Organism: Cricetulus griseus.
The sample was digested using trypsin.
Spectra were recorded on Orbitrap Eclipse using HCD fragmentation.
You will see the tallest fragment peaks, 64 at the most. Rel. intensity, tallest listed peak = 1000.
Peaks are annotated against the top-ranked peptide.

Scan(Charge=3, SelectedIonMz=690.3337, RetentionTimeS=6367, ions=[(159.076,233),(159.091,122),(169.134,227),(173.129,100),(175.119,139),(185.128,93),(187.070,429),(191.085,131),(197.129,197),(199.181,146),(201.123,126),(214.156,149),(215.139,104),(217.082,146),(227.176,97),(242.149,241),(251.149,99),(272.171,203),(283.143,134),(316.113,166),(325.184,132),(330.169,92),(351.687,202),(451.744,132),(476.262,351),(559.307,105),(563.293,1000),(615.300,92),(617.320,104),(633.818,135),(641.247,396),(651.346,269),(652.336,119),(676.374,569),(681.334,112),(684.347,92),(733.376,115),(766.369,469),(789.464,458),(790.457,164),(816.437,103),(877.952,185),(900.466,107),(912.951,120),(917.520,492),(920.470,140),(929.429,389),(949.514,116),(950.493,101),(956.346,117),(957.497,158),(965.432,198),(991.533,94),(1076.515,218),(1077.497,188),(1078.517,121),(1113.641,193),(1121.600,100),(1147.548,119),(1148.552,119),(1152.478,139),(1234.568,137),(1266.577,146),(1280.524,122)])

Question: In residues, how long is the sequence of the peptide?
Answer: It contains 19 residues.

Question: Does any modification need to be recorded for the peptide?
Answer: No, nothing to report.

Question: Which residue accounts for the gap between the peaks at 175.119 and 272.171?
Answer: A gap of 97.052 fits proline (P), residue mass 97.053.

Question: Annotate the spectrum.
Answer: a2 at 159.08, y1 at 175.12, b2 at 187.07, y2 at 272.17, b3 at 316.11, int PVQ at 325.18, y4 at 476.26, y5 at 563.29, int PGQDQD at 641.25, y6 at 676.37, y7 at 789.46, y8 at 917.52, b9 at 956.35, y10 at 1113.64, b11 at 1152.48, b12 at 1280.52

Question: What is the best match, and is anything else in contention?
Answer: GEEPGQDQDPVQLLSGFPR (0.99)

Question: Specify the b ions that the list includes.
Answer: b2, b3, b9, b11 and b12.

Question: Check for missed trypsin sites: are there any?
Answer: None.

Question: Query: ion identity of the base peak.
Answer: m/z 563.293 is identified as y5, representing the last 5 residues (SGFPR), charge 1+.